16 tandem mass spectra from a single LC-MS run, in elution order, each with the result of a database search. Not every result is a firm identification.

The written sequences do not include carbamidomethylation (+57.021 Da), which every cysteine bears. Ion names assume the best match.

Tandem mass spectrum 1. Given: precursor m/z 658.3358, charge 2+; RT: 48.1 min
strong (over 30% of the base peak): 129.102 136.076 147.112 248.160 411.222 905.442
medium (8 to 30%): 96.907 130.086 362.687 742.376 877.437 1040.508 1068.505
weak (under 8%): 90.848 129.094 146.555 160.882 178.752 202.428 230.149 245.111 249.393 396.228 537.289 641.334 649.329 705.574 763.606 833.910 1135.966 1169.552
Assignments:
| m/z | ion |
|---|---|
| 147.112 | y1 |
| 248.160 | y2 |
| 411.222 | y3 |
| 641.334 | b5 |
| 742.376 | b6 |
| 905.442 | b7 |
| 1068.505 | b8 |
| 1169.552 | b9 |
| 129.102 | y1-H2O |
| 130.086 | y1-NH3 |
| 230.149 | y2-H2O |
| 362.687 | b6-H2O++ |
| 1040.508 | a8 |
| 649.329 | prec-H2O++ |
| 136.076 | Imm-Y |
Ranked matches:
- RELQNTYYTK, probability 0.99
Modifications: none
Precursor error: +0.2 ppm
Explained intensity: 80%
Residues the ladder does not order: R1-N5

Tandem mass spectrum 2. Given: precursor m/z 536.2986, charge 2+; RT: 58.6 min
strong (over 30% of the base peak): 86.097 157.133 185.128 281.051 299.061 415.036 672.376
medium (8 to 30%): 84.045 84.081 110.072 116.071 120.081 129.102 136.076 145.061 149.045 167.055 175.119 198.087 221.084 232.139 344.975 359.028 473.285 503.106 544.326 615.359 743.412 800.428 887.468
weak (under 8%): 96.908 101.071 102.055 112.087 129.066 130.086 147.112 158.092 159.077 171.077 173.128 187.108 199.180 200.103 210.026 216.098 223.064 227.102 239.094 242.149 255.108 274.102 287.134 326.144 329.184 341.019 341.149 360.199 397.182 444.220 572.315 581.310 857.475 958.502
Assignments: no assignments
Ranked matches: unidentified

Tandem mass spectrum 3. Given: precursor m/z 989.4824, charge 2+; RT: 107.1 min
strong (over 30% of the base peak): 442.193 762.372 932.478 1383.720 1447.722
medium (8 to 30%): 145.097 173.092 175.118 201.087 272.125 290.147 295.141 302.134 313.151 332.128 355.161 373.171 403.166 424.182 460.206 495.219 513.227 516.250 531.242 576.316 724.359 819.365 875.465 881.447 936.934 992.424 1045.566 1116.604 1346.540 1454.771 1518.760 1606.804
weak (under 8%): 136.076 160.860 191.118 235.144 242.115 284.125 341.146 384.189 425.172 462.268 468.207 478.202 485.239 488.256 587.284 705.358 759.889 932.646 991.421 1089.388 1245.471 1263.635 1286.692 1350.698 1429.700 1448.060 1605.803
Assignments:
| m/z | ion |
|---|---|
| 175.118 | y1 |
| 462.268 | y4 |
| 576.316 | y5 |
| 705.358 | y6 |
| 762.372 | y7 |
| 875.465 | y8 |
| 932.478 | y9 |
| 1045.566 | y10 |
| 1116.604 | y11 |
Ranked matches:
- QGEASAPSMALGIGENSTVR picked at isotope +3, probability 0.45
- Q(deam)GEASAPSMALGIGENSTVR picked at isotope +2, probability 0.40
- something else, probability 0.15

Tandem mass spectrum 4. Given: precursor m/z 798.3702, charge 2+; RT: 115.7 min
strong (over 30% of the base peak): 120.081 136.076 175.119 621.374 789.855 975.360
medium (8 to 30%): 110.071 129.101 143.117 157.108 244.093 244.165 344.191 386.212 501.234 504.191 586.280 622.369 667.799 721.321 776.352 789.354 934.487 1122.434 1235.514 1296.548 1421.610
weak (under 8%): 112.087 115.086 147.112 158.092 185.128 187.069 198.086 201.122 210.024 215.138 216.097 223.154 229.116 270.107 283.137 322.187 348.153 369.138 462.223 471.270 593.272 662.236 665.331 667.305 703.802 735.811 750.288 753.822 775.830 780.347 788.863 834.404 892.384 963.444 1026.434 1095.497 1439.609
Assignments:
| m/z | ion |
|---|---|
| 175.119 | y1 |
| 462.223 | y4 |
| 593.272 | y5 |
| 721.321 | y6 |
| 834.404 | y7 |
| 963.444 | y8 |
| 1296.548 | y11 |
| 501.234 | b5 |
| 157.108 | y1-H2O |
| 158.092 | y1-NH3 |
| 703.802 | y12-H2O++ |
| 753.822 | y13-NH3++ |
| 143.117 | a2 |
| 788.863 | prec-H2O++ |
| 789.354 | prec-NH3++ |
| 112.087 | Imm-R-NH3 |
| 789.855 | prec-NH3++ M+1 |
Ranked matches:
- AVQDSMELQMSAER picked at isotope +1, probability 0.90
Modifications: none
Explained intensity: 33%
Residues the ladder does not order: A1-Q3, D4-S5, S11-E13

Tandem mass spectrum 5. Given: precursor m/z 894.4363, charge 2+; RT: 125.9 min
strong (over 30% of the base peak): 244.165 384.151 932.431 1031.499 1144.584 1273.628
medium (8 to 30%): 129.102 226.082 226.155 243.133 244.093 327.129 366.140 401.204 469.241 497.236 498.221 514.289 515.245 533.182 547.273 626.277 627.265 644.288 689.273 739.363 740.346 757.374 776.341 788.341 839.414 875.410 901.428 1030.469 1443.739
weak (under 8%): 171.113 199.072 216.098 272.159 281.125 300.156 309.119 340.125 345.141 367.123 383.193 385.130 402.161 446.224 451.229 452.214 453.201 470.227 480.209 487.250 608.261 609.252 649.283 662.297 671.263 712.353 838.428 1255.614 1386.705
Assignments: no assignments
Ranked matches: no confident match

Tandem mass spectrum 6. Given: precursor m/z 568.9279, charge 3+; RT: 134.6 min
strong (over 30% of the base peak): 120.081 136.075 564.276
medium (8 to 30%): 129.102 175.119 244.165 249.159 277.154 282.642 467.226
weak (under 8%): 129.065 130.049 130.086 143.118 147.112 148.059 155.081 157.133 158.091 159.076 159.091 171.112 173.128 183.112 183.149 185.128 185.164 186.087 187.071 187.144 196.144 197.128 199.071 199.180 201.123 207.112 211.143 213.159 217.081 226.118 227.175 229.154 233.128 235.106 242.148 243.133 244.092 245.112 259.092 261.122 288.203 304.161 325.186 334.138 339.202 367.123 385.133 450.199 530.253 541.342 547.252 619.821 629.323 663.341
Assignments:
| m/z | ion |
|---|---|
| 175.119 | y1 |
| 304.161 | y2 |
| 467.226 | y3 |
| 564.276 | y4 |
| 282.642 | y4++ |
| 663.341 | y5 |
| 277.154 | b2 |
| 158.091 | y1-NH3 |
| 450.199 | y3-NH3 |
| 547.252 | y4-NH3 |
| 249.159 | a2 |
| 159.076 | internal-GE-CO |
| 173.128 | internal-TV-CO |
| 183.112 | internal-TV-H2O |
| 187.071 | internal-GE |
| 197.128 | internal-VP |
| 199.071 | internal-ES-H2O |
| 201.123 | internal-TV |
| 207.112 | internal-SF-CO |
| 217.081 | internal-ES |
| 233.128 | internal-PY-CO |
| 235.106 | internal-SF |
| 243.133 | internal-LE |
| 261.122 | internal-PY |
| 334.138 | internal-FGE |
| 120.081 | Imm-F |
| 136.075 | Imm-Y |
Ranked matches:
- YLESFGEDTVPYER, probability 0.90
Modifications: none
Precursor error: -3.5 ppm
Explained intensity: 66%
Residues the ladder does not order: Y1-L2, E3-T9

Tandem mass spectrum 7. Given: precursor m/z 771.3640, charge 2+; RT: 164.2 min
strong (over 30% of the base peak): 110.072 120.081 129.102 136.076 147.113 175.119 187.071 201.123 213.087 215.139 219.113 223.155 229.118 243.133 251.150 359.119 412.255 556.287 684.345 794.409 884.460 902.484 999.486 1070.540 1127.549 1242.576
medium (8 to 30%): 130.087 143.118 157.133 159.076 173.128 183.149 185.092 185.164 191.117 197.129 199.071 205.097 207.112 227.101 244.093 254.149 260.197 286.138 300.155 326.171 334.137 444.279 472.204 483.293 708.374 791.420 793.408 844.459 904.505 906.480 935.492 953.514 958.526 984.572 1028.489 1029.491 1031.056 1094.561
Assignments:
| m/z | ion |
|---|---|
| 175.119 | y1 |
| 556.287 | y4 |
| 684.345 | y6 |
| 884.460 | y8 |
| 999.486 | y9 |
| 1127.549 | y11 |
| 1242.576 | y12 |
| 187.071 | b2 |
| 300.155 | b3 |
| 472.204 | b5 |
| 159.076 | a2 |
| 244.093 | internal-N(deam)GA |
| 286.138 | internal-LN(deam)G |
| 359.119 | internal-N(deam)GAD |
| 120.081 | Imm-F |
Ranked matches:
- ADLN(deam)GADLSGASFFR, probability 0.99
Modifications: deamidation on N4
Precursor error: -1.5 ppm
Explained intensity: 33%
Residues the ladder does not order: A1-D2, L8-S9, G10-A11, S12-F14

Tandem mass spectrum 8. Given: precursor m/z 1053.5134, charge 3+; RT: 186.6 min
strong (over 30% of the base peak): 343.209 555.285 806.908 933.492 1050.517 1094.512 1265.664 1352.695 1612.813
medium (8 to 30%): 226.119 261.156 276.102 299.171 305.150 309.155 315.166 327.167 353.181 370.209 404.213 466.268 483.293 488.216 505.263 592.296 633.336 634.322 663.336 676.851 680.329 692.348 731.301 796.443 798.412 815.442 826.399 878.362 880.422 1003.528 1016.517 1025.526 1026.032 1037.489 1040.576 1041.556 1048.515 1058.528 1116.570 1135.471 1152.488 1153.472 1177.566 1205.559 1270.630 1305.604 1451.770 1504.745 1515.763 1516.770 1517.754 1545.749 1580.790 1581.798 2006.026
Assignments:
| m/z | ion |
|---|---|
| 261.156 | y2 |
| 796.443 | y6 |
| 1265.664 | y11 |
| 633.336 | y11++ |
| 1352.695 | y12 |
| 676.851 | y12++ |
| 1451.770 | y13 |
| 1580.790 | y14 |
| 2006.026 | y18 |
| 1003.528 | y18++ |
| 1153.472 | b11 |
| 1135.471 | b11-H2O |
| 1581.798 | y14 M+1 |
Ranked matches:
- MGADNGM(ox)LAFEPQTVQ(deam)VSPGDTVHWVINK, probability 0.50
- M(ox)GADNGMLAFEPQTVQVSPGDTVHWVINK picked at isotope +1, probability 0.25
- MGADNGM(ox)LAFEPQTVQVSPGDTVHWVINK picked at isotope +1, probability 0.05
- MGADNGM(ox)LAFEPQ(deam)TVQVSPGDTVHWVINK, probability 0.05

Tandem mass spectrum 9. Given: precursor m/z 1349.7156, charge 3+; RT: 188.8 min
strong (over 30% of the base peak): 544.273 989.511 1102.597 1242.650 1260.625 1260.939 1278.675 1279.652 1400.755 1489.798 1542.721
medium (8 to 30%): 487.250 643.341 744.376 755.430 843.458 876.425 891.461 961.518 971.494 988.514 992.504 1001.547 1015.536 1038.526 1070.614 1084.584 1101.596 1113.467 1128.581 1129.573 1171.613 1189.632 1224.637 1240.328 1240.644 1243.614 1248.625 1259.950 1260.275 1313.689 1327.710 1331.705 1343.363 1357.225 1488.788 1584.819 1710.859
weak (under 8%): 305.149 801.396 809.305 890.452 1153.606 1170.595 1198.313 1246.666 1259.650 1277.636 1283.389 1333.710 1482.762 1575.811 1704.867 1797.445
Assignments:
| m/z | ion |
|---|---|
| 487.250 | y5 |
| 544.273 | y6 |
| 643.341 | y7 |
| 843.458 | y9 |
| 1015.536 | y11 |
| 1575.811 | y16 |
| 1278.675 | y26++ |
| 755.430 | b7 |
| 1333.710 | b12 |
| 1489.798 | b14 |
| 1171.613 | b23++ |
| 744.376 | y15-NH3++ |
| 1246.666 | y26-CH4SO++ |
| 1001.547 | b9-H2O |
| 1327.710 | prec-CH4SO+++ |
| 1343.363 | prec-NH3+++ |
Ranked matches:
- VLN(deam)GLKETYNSLGVPVGSTVQAIQAM(ox)KDVTASLVGPDAGK picked at isotope +2, probability 0.85
- something else, probability 0.15
Modifications: deamidation on N3 and oxidation on M26
Explained intensity: 25%
Residues the ladder does not order: V1-E7, T8-L12, G13-V14, P15-I23, A25-V29, T30-A31, S32-L33, P36-K40

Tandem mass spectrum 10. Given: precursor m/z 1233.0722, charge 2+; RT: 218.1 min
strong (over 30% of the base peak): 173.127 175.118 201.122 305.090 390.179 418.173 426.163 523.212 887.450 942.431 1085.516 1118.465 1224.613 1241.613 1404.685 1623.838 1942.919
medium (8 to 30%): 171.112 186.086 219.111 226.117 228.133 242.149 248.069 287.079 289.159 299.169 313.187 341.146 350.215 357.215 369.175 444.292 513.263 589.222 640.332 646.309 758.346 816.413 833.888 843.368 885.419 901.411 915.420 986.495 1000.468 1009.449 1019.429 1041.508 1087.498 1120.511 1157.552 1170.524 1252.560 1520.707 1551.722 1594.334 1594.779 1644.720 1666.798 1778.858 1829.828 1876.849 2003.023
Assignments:
| m/z | ion |
|---|---|
| 523.212 | y5 |
| 201.122 | b2 |
| 357.215 | b4 |
| 640.332 | b7 |
| 1085.516 | b11 |
| 1241.613 | b13 |
| 1404.685 | b14 |
| 1551.722 | b15 |
| 1666.798 | b16 |
| 833.888 | b16++ |
| 1829.828 | b17 |
| 915.420 | b17++ |
| 1942.919 | b18 |
| 1224.613 | b13-NH3 |
| 173.127 | a2 |
| 287.079 | internal-CSG-H2O |
| 305.090 | internal-CSG |
| 341.146 | internal-GPDA |
| 369.175 | internal-VGPD |
| 418.173 | internal-ICSG |
| 426.163 | internal-YFD |
| 589.222 | internal-YFDY |
Ranked matches:
- SLVGPDAGKEMGVYFDYICSGLS, probability 0.90
Modifications: only the fixed ones
Precursor error: +0.3 ppm
Explained intensity: 46%
Residues the ladder does not order: S1-L2, V3-G4, P5-A7, G8-M11, G12-V13, C19-S23

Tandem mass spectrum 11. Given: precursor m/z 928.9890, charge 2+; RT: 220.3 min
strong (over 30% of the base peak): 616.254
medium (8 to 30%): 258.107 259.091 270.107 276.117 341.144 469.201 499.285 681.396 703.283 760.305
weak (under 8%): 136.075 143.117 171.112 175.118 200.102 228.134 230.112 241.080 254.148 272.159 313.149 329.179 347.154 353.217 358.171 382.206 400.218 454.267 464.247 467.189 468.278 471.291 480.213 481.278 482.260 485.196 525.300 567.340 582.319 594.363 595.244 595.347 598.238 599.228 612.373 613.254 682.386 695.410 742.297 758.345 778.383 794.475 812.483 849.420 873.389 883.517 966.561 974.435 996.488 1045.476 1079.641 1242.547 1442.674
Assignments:
| m/z | ion |
|---|---|
| 276.117 | y2 |
| 347.154 | y3 |
| 616.254 | y6 |
| 703.283 | y7 |
| 760.305 | y8 |
| 873.389 | y9 |
| 974.435 | y10 |
| 1045.476 | y11 |
| 171.112 | b2 |
| 272.159 | b3 |
| 400.218 | b4 |
| 499.285 | b5 |
| 612.373 | b6 |
| 812.483 | b8 |
| 883.517 | b9 |
| 258.107 | y2-H2O |
| 259.091 | y2-NH3 |
| 598.238 | y6-H2O |
| 599.228 | y6-NH3 |
| 742.297 | y8-H2O |
| 254.148 | b3-H2O |
| 382.206 | b4-H2O |
| 481.278 | b5-H2O |
| 482.260 | b5-NH3 |
| 594.363 | b6-H2O |
| 595.347 | b6-NH3 |
| 794.475 | b8-H2O |
| 966.561 | b10-H2O |
| 1079.641 | b11-H2O |
| 143.117 | a2 |
| 471.291 | a5 |
| 200.102 | internal-AQ |
| 228.134 | internal-QV |
| 230.112 | internal-TQ |
| 270.107 | internal-PGD |
| 329.179 | internal-TQV |
| 341.144 | internal-PGDA |
| 469.201 | internal-PGDAQ |
Ranked matches:
- GLTQVLSLATLGSPGDAQE, probability 0.90
Modifications: none
Precursor error: +5.8 ppm
Explained intensity: 77%
Residues the ladder does not order: G1-L2, S7-L8, P14-D16, Q18-E19

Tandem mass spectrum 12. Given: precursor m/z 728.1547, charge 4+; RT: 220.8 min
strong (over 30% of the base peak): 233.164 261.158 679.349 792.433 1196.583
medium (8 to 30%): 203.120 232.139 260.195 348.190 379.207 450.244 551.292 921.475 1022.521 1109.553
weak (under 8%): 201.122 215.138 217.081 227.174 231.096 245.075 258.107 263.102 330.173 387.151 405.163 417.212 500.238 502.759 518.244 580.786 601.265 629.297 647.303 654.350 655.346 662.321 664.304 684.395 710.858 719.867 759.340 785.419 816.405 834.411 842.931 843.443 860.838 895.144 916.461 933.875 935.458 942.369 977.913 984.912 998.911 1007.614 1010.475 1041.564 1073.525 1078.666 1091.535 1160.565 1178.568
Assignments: no assignments
Ranked matches: no reliable match

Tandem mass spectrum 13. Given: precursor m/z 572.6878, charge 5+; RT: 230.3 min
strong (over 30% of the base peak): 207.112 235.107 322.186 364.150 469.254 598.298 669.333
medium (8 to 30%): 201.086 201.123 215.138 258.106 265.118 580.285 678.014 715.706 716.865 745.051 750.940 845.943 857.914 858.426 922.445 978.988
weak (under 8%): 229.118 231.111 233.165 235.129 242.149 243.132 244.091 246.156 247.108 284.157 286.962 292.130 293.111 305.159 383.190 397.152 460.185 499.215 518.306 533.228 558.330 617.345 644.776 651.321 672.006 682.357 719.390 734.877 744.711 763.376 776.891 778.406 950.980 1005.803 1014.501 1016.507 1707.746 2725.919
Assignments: no assignments
Ranked matches: unidentified

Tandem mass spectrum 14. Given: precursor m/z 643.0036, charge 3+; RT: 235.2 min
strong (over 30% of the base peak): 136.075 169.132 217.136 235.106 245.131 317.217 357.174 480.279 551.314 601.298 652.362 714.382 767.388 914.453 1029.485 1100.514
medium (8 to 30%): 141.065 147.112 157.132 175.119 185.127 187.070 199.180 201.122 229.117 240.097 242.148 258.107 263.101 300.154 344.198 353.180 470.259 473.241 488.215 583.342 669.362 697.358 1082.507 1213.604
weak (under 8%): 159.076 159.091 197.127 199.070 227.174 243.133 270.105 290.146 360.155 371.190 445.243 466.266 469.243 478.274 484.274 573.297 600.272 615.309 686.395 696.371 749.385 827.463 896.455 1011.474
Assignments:
| m/z | ion |
|---|---|
| 147.112 | y1 |
| 317.217 | y3 |
| 480.279 | y4 |
| 551.314 | y5 |
| 245.131 | b2 |
| 344.198 | b3 |
| 473.241 | b4 |
| 601.298 | b5 |
| 714.382 | b6 |
| 827.463 | b7 |
| 696.371 | b6-H2O |
| 697.358 | b6-NH3 |
| 217.136 | a2 |
| 445.243 | a4 |
| 300.154 | internal-LAD |
| 353.180 | internal-EQI-H2O |
| 357.174 | internal-VEQ |
| 360.155 | internal-MVE |
| 371.190 | internal-EQI |
| 470.259 | internal-VEQI |
| 484.274 | internal-EQIL |
| 488.215 | internal-MVEQ |
| 136.075 | Imm-Y |
Ranked matches:
- LMVEQILADFDVAYGLK picked at isotope +2, probability 0.90
Modifications: none
Explained intensity: 44%
Residues the ladder does not order: L1-M2, A8-V12, G15-L16

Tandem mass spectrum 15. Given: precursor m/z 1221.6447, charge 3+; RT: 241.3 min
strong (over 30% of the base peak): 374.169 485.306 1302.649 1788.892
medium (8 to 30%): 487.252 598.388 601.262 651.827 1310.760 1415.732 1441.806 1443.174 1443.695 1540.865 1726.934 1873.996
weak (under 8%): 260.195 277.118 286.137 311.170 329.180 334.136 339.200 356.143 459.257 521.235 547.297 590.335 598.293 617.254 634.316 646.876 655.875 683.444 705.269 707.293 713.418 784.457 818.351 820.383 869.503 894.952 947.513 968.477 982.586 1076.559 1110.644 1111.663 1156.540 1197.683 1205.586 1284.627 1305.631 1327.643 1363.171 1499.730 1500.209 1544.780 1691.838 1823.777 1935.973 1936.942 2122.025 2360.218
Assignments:
| m/z | ion |
|---|---|
| 260.195 | y2 |
| 485.306 | y4 |
| 598.388 | y5 |
| 713.418 | y6 |
| 784.457 | y7 |
| 947.513 | y8 |
| 1076.559 | y9 |
| 1205.586 | y10 |
| 1302.649 | y11 |
| 651.827 | y11++ |
| 1415.732 | y12 |
| 1544.780 | y13 |
| 1691.838 | y14 |
| 1788.892 | y15 |
| 894.952 | y15++ |
| 1935.973 | y16 |
| 968.477 | y16++ |
| 2122.025 | y18 |
| 683.444 | b6 |
| 869.503 | b8 |
| 982.586 | b9 |
| 1110.644 | b10 |
| 1197.683 | b11 |
| 1310.760 | b12 |
| 1441.806 | b13 |
| 1540.865 | b14 |
| 1726.934 | b16 |
| 1873.996 | b17 |
| 2360.218 | b21 |
| 1284.627 | y11-H2O |
| 590.335 | b11-H2O++ |
| 646.876 | b12-H2O++ |
| 277.118 | internal-EF |
| 286.137 | internal-VGE |
| 311.170 | internal-LNT-H2O |
| 329.180 | internal-LNT |
| 334.136 | internal-GEF |
| 339.200 | internal-LPQ |
| 356.143 | internal-PEE |
| 374.169 | internal-EFP |
| 487.252 | internal-PFEI |
| 521.235 | internal-EFPF |
| 705.269 | internal-PEEYAD |
Ranked matches:
- KILNTLGELQSLMVGEFPFEIPEEYADLPQLK picked at isotope +1, probability 0.99
Modifications: none
Explained intensity: 82%
Residues the ladder does not order: K1-L6, G7-E8, G15-E16, P29-Q30, L31-K32

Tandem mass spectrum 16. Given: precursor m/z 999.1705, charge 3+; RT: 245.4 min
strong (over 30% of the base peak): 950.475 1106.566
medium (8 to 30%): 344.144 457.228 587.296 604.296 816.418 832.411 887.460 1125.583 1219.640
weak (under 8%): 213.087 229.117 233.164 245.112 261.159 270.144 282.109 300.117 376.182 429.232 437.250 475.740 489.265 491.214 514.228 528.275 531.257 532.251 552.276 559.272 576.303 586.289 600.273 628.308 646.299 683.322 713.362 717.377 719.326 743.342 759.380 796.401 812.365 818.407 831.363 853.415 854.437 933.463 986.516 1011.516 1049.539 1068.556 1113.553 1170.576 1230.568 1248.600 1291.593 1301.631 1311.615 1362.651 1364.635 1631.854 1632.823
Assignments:
| m/z | ion |
|---|---|
| 437.250 | y3 |
| 552.276 | y4 |
| 683.322 | y5 |
| 796.401 | y6 |
| 853.415 | y7 |
| 950.475 | y8 |
| 475.740 | y8++ |
| 1049.539 | y9 |
| 1106.566 | y10 |
| 1219.640 | y11 |
| 1631.854 | y15 |
| 816.418 | y15++ |
| 229.117 | b2 |
| 344.144 | b3 |
| 457.228 | b4 |
| 604.296 | b5 |
| 717.377 | b6 |
| 832.411 | b7 |
| 1248.600 | b11 |
| 1362.651 | b12 |
| 759.380 | y14-NH3++ |
| 586.289 | b5-H2O |
| 429.232 | a4 |
| 576.303 | a5 |
| 213.087 | internal-DP |
| 233.164 | internal-IF-CO |
| 261.159 | internal-IF |
| 270.144 | internal-PTA |
| 282.109 | internal-PDS-H2O |
| 300.117 | internal-PDS |
| 376.182 | internal-DIF |
| 489.265 | internal-DIFL |
| 491.214 | internal-DDIF |
| 514.228 | internal-PGLMD |
| 531.257 | internal-PTAFN |
| 628.308 | internal-PTAFNP |
| 587.296 | b5-H2O M+1 |
Ranked matches:
- LDDIFLDPTAFNPDSLLGVPGLMDVYR picked at isotope +2, probability 0.98
Modifications: none
Explained intensity: 78%
Residues the ladder does not order: L1-D2, P8-F11, P13-L16, V25-R27

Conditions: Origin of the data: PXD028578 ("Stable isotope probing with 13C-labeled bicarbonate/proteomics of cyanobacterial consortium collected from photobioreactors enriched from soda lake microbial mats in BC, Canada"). The analysed material came from Phormidium sp. OSCR. Sample conditions: material: cell pellet; treatment: 13C-bicarbonate (2% 13C); setting: stirred photobioreactor, 16:8 h light:dark. Proteins were subjected to digestion with trypsin. Tandem mass spectra were obtained on Q Exactive by means of HCD fragmentation.